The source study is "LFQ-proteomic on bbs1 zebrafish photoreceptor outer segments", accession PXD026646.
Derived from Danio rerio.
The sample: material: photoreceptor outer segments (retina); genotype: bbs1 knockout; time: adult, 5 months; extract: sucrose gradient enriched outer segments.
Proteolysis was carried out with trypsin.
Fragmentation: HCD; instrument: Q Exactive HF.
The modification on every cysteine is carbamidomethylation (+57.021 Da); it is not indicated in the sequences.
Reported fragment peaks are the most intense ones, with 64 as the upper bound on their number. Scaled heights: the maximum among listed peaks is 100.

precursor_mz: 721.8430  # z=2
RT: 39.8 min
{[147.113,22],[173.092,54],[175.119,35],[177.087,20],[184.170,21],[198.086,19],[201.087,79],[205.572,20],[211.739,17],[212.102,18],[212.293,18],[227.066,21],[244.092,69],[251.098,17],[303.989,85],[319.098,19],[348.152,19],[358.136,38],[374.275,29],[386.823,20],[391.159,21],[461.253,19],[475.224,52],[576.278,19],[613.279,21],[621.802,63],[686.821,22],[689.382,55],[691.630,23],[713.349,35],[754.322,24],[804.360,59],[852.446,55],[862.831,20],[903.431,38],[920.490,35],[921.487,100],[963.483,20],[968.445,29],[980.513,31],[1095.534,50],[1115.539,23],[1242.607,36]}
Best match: AEFDQYAEDVKK
Match confidence: 99%
Formula: C64H95N15O23; Calculated monoisotopic mass: 1441.6725 Da; Precursor error: -0.7 ppm; Intensity explained: 36%; Cleavages seen: 7 of 11; Protein match: Acbd7 protein (acbd7, Q4V8S5); Position in protein: 5-16; Species: Danio rerio; Measured neutral mass: 1441.671 Da; Order not fixed by the main ion series: A1-E2, A7-D9, V10-K11
Fragment annotation: 147.11 -> y1 | 173.09 -> a2 | 201.09 -> b2 | 348.15 -> b3 | 374.28 -> y3 | 391.16 -> FDQ internal | 621.80 -> y10²⁺ | 689.38 -> y6 | 852.45 -> y7 | 963.48 -> y8-NH3 | 980.51 -> y8 | 1095.53 -> y9 | 1242.61 -> y10